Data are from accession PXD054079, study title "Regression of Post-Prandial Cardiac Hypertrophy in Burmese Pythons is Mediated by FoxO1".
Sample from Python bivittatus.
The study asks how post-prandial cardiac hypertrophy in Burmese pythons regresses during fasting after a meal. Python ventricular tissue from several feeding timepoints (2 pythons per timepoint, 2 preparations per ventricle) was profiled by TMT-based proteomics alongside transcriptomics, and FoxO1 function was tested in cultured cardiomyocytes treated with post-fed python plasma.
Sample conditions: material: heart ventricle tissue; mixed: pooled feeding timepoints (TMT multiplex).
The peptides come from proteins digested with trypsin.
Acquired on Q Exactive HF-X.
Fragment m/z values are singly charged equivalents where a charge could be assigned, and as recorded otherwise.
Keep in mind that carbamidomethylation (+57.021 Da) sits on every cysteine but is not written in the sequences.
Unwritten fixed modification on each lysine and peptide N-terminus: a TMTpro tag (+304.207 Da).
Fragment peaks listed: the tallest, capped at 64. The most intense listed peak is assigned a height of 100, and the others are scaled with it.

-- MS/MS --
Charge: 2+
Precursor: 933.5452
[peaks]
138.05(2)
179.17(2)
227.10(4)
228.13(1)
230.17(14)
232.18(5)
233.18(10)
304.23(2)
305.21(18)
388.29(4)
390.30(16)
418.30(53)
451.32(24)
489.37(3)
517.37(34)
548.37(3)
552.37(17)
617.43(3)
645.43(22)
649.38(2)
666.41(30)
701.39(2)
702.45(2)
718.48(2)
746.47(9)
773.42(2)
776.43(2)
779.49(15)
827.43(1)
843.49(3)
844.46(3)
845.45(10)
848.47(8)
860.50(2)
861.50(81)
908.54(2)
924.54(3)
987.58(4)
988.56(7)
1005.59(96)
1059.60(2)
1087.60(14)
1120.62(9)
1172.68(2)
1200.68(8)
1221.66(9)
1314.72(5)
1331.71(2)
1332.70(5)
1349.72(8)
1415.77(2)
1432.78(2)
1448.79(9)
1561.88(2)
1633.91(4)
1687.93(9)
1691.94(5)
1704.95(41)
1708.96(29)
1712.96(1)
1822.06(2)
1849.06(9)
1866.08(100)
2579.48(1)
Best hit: LVQTDPEINTK (0.99)
Mods: only the fixed ones; Chemical formula: C70[13C]14H142N16[15N]4O26; Calculated mass: 1865.0755 Da; Error: +0.2 ppm; Bonds covered: 10 of 10; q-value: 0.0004; Organism: Python bivittatus; Precursor neutral mass: 1865.076 Da; Order not shown by the fragments: none
Peak assignments: int(PE) (227.10); int(VQ) (228.13); tag ion (305.21); a1 (390.30); b1 (418.30); y1 (451.32); a2 (489.37); b2 (517.37); y2 (552.37); a3 (617.43); b3 (645.43); y3-NH3 (649.38); y3 (666.41); a4 (718.48); b4 (746.47); y4 (779.49); b5-H2O (843.49); b5 (861.50); y5 (908.54); precursor-H2O 2+ (924.54); y6-H2O (987.58); y6-NH3 (988.56); y6 (1005.59); a7 (1059.60); b7 (1087.60); y7 (1120.62); a8 (1172.68); b8 (1200.68); y8 (1221.66); b9 (1314.72); y9-H2O (1331.71); y9-NH3 (1332.70); y9 (1349.72); b10 (1415.77); y10 (1448.79); precursor (1866.08)